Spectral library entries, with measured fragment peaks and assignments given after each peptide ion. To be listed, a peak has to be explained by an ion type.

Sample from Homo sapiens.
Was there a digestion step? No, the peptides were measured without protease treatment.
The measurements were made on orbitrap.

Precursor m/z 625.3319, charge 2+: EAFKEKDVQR
Ion at 120.081, int. 7 imm(F); Ion at 173.093, int. 3 a2+; Ion at 175.119, int. 6 y1+; Ion at 183.076, int. 2 b2-H2O+; Ion at 201.088, int. 5 b2+; Ion at 402.246, int. 8 y3+
Ion at 517.277, int. 4 y4+; Ion at 587.284, int. 1 b5-H2O+; Ion at 645.368, int. 12 y5+; Ion at 756.396, int. 1 y6-H2O+; Ion at 774.409, int. 23 y6+; Ion at 830.402, int. 1 b7-H2O+
Ion at 902.501, int. 16 y7+; Ion at 1049.573, int. 15 y8+; Ion at 1120.606, int. 5 y9+; Ion at 1249.657, int. 100 parent+
Estimated probability: 0.99

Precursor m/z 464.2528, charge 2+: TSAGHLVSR
Ion at 72.082, int. 6 imm(V); Ion at 74.061, int. 6 a1+; Ion at 86.097, int. 6 imm(L/I); Ion at 110.072, int. 100 imm(H); Ion at 112.087, int. 3 imm(R-NH3); Ion at 161.092, int. 4 a2+
Ion at 175.120, int. 12 y1+; Ion at 189.087, int. 4 b2+; Ion at 334.694, int. 4 y6++; Ion at 361.218, int. 3 y3+; Ion at 455.242, int. 4 parent-H2O++; Ion at 474.305, int. 7 y4+
Ion at 611.367, int. 10 y5+; Ion at 668.379, int. 6 y6+; Ion at 739.415, int. 13 y7+; Ion at 826.462, int. 10 y8+
Estimated probability: 0.99